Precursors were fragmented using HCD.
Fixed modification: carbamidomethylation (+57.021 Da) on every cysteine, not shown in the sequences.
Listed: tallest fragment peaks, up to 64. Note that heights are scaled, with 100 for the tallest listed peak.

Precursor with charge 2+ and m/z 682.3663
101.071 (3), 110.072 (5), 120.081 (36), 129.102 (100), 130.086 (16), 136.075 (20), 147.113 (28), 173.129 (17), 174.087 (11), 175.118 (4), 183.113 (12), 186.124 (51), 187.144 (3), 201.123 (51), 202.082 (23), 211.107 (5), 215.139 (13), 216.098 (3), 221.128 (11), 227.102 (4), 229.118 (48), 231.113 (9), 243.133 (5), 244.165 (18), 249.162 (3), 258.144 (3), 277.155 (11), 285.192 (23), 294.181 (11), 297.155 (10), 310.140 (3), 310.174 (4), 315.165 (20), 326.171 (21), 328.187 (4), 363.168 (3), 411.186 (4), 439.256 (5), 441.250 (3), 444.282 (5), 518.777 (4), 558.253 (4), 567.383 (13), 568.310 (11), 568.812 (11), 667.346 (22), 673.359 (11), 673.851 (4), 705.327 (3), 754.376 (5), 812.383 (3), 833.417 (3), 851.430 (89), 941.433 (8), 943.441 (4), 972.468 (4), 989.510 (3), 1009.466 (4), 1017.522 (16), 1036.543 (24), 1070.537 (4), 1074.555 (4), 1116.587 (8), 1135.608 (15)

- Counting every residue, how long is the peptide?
  It has 12 residues.

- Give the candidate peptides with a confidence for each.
  * EVVGKPSPEFFK | confident

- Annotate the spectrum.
  129.102 = y1-H2O+; 851.430 = y7+; 186.124 = int. GK; 201.123 = a2+; 229.118 = b2+; 120.081 = imm F; 147.113 = y1+; 1036.543 = y9+; 285.192 = int. VGK; 667.346 = y5+; 130.086 = y1-NH3+; 1135.608 = y10+; 568.812 = y10++ isotope; 277.155 = y2-NH3+; 294.181 = y2+; 673.359 = p-H2O++; 568.310 = y10++; 754.376 = y6+; 211.107 = b2-H2O+; 558.253 = int. PSPEF; 1070.537 = b10+; 411.186 = int. PSPE; 227.102 = int. PE; 673.851 = p-NH3++; 310.174 = b3-H2O+; 328.187 = b3+; 518.777 = y9++; 441.250 = y3+; 833.417 = y7-H2O+; 705.327 = int. PSPEFF

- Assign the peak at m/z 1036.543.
  m/z 1036.543 is y9+: the last 9 residues (GKPSPEFFK), charge 1+.